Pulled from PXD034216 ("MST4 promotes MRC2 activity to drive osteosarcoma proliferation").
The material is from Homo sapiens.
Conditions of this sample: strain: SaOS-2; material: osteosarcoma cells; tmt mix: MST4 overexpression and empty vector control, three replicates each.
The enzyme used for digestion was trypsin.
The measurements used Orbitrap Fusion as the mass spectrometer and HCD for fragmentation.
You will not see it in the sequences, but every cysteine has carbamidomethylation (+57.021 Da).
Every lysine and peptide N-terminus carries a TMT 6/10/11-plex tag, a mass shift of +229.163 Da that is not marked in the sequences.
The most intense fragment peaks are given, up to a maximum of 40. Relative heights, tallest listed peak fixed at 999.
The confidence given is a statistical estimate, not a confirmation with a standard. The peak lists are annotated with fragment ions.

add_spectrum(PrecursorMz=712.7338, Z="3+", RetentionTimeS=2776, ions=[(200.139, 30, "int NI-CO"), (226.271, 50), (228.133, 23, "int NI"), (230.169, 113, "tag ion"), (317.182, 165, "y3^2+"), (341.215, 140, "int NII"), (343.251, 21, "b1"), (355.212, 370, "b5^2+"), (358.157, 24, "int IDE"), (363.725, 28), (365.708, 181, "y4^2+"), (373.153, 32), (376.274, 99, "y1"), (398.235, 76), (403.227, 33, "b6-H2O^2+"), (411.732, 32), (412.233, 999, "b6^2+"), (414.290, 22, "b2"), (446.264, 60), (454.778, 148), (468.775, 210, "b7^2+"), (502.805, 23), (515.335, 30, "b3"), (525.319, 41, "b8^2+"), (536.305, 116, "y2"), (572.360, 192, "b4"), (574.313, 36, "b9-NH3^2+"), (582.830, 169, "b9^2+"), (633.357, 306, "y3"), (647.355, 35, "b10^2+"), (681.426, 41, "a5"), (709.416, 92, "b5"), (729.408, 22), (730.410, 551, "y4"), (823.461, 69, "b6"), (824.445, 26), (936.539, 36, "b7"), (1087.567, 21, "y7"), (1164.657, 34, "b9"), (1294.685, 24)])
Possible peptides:
1. IATGHNIIDELPPCK 0.99
Chemical formula: C89[13C]8H160N22[15N]2O27S
Monoisotopic mass: 2135.1815 Da
Source protein: Synaptophysin-like protein 1 (SYPL1, Q16563)
Protein positions: 180-194
Protein's organism: Homo sapiens
Order taken from the database: none